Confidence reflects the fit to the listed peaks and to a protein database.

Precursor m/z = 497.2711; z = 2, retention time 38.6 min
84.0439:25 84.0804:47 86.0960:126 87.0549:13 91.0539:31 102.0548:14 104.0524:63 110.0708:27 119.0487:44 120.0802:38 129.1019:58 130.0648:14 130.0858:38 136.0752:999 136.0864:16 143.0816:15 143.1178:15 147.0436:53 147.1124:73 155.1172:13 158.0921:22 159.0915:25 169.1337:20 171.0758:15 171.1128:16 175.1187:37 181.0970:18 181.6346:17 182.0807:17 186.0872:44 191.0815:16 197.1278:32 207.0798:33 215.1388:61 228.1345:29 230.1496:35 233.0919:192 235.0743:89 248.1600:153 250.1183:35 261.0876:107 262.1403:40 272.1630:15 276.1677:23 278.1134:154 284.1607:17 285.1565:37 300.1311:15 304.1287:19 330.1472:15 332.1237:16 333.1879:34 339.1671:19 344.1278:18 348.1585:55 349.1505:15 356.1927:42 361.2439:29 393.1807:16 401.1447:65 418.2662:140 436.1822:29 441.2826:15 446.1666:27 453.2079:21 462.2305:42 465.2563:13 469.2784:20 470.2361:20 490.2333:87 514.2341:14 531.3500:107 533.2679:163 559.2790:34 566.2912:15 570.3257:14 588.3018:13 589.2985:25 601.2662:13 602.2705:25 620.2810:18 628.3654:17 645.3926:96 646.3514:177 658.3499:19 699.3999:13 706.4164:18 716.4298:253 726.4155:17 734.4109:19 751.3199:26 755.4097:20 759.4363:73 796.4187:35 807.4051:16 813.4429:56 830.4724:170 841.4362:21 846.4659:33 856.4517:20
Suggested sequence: YNANLGITK
Confidence: 99%
PTMs: none; Formula: C44H72N12O14; Backbone bonds with an ion: 8 of 8; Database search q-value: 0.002; Precursor neutral mass: 992.528 Da; Stretches of unproven order: none
Peak identities:
ion	m/z
y(1)	147.11
y(2)	248.16
y(3)	361.24
y(4)	418.27
y(5)	531.35
y(6)	645.39
y(7)	716.43
y(8)	830.47
b(2)	278.11
b(3)	349.15
y(1)-H2O	129.10
y(1)-NH3	130.09
y(2)-H2O	230.15
y(6)-NH3	628.37
y(7)-NH3	699.40
y(8)-NH3	813.44
b(2)-NH3	261.09
b(3)-NH3	332.12
b(4)-NH3	446.17
a(2)	250.12
int. LG-CO	143.12
int. NA-CO	158.09
int. LG	171.11
int. NA	186.09
int. IT-H2O	197.13
int. IT	215.14
int. NL	228.13
int. NLG	285.16
int. NAN	300.13
int. ANLG	356.19
K-NH3 immonium	84.08
L/I immonium	86.10
N immonium	87.05
Y immonium	136.08

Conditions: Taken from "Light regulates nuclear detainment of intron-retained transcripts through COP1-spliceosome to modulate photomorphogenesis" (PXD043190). Derived from Arabidopsis thaliana. Recorded for this sample: genotype: DCS2 overexpression (YFP tag); treatment: immunoprecipitation bait DCS2 (YFP tag). The sample was digested using trypsin. Instrument used: Orbitrap Fusion. Fragmentation used: HCD.